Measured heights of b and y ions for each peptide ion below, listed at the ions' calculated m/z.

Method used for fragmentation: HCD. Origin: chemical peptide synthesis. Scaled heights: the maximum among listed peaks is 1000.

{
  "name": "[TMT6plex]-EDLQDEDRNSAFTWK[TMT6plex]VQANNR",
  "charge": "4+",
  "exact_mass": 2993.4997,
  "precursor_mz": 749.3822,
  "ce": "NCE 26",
  "mz_values": [175.119, 289.162, 359.213, 474.242, 529.817, 587.324, 602.300, 615.794, 622.857, 641.017, 672.815, 673.381, 679.359, 701.369, 715.382, 722.373, 746.915, 751.850, 760.715, 765.387, 782.433, 798.409, 825.384, 825.949, 830.409, 841.096, 864.775, 875.908, 879.439, 882.971, 902.789, 940.803, 959.452, 1074.479],
  "intensity_values": [80, 10, 30, 280, 20, 30, 50, 60, 40, 420, 30, 50, 580, 60, 60, 1000, 80, 30, 20, 160, 80, 130, 30, 60, 360, 570, 50, 30, 50, 110, 50, 150, 140, 110],
  "annotation": ["y1", "y2", "b1", "y4", "y7++", "b3", "y5", "b8++", "y8++", "y14+++", "b9++", "y9++", "y15+++", "y6", "b4", "y16+++", "y10++", "b11++", "y17+++", "b15+++", "y11++", "b16+++", "b12++", "y12++", "b5", "y19+++", "b18+++", "b13++", "y20+++", "y13++", "b19+++", "b20+++", "b6", "b7"]
}

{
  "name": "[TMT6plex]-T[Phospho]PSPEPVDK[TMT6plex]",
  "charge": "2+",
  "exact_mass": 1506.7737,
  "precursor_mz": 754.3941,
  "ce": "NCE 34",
  "mz_values": [344.216, 376.276, 411.184, 457.263, 491.303, 549.306, 595.269, 687.424, 816.466, 821.364, 913.519, 1000.551, 1017.486, 1097.604, 1132.512],
  "intensity_values": [30, 690, 1000, 50, 160, 30, 40, 530, 20, 40, 370, 100, 10, 600, 40],
  "annotation": ["y4++", "y1", "b1", "y6++", "y2", "y8++", "b3", "y4", "y5", "b5", "y6", "y7", "b7", "y8", "b8"]
}

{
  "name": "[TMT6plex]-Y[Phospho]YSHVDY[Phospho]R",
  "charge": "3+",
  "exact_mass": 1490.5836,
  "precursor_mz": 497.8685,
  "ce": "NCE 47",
  "mz_values": [175.119, 385.155, 418.149, 430.681, 473.200, 533.176, 537.728, 632.244, 636.263, 723.295, 769.303, 856.335],
  "intensity_values": [290, 40, 1000, 20, 670, 240, 20, 190, 190, 110, 20, 20],
  "annotation": ["y1", "y5++", "y2", "b4++", "b1", "y3", "b6++", "y4", "b2", "b3", "y5", "y6"]
}

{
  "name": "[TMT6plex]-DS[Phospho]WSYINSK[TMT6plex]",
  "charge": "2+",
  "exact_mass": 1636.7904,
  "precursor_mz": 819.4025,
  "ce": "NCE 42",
  "mz_values": [345.197, 376.276, 463.308, 512.195, 577.351, 690.435, 853.498, 940.530, 1126.609],
  "intensity_values": [1000, 550, 420, 50, 550, 230, 140, 140, 50],
  "annotation": ["b1", "y1", "y2", "b2", "y3", "y4", "y5", "y6", "y7"]
}

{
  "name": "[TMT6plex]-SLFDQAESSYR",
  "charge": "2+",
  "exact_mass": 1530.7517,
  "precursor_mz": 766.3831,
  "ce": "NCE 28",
  "mz_values": [175.119, 317.202, 338.182, 425.214, 430.286, 512.246, 577.355, 641.289, 692.382, 712.326, 820.440, 840.385, 891.477, 955.412, 1020.520, 1102.480, 1107.552, 1194.584, 1215.564, 1357.647],
  "intensity_values": [390, 330, 60, 50, 280, 480, 190, 30, 1000, 80, 140, 720, 110, 120, 210, 110, 60, 40, 80, 50],
  "annotation": ["y1", "b1", "y2", "y3", "b2", "y4", "b3", "y5", "b4", "y6", "b5", "y7", "b6", "y8", "b7", "y9", "b8", "b9", "y10", "b10"]
}

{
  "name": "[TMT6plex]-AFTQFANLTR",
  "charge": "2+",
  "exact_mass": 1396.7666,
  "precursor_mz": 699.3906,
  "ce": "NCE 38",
  "mz_values": [175.119, 276.167, 301.207, 389.251, 448.276, 503.294, 549.323, 574.331, 677.382, 721.399, 824.450, 849.458, 895.488, 950.505, 1009.530, 1097.574, 1122.615, 1223.662],
  "intensity_values": [1000, 160, 870, 100, 310, 70, 190, 90, 760, 100, 210, 90, 170, 160, 210, 210, 50, 60],
  "annotation": ["y1", "y2", "b1", "y3", "b2", "y4", "b3", "y5", "b4", "y6", "b5", "y7", "b6", "y8", "b7", "y9", "b8", "b9"]
}

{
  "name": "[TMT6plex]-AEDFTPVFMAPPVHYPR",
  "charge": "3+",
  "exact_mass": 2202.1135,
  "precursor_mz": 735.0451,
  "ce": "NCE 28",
  "mz_values": [272.172, 286.651, 384.711, 433.238, 435.235, 468.756, 534.276, 545.277, 572.294, 607.811, 671.362, 692.345, 705.871, 768.415, 793.393, 865.468, 884.950, 936.505, 966.482, 989.514, 1067.546, 1136.583, 1214.614, 1267.623, 1313.682, 1338.660, 1410.735],
  "intensity_values": [50, 10, 60, 1000, 50, 120, 40, 60, 40, 90, 10, 90, 70, 160, 440, 890, 20, 190, 20, 320, 110, 130, 90, 40, 10, 100, 10],
  "annotation": ["y2", "y4++", "y6++", "y7++", "y3", "y8++", "y9++", "b3", "y4", "y10++", "y5", "b4", "y12++", "y6", "b5", "y7", "b14++", "y8", "b15++", "b7", "y9", "b8", "y10", "b9", "y11", "b10", "y12"]
}

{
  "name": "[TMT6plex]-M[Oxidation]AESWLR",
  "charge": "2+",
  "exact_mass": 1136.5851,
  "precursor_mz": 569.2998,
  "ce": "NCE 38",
  "mz_values": [175.119, 288.203, 377.206, 448.243, 474.282, 561.314, 577.285, 664.317, 690.357, 761.394, 850.397],
  "intensity_values": [1000, 40, 40, 10, 40, 240, 60, 70, 50, 200, 50],
  "annotation": ["y1", "y2", "b1", "b2", "y3", "y4", "b3", "b4", "y5", "y6", "b5"]
}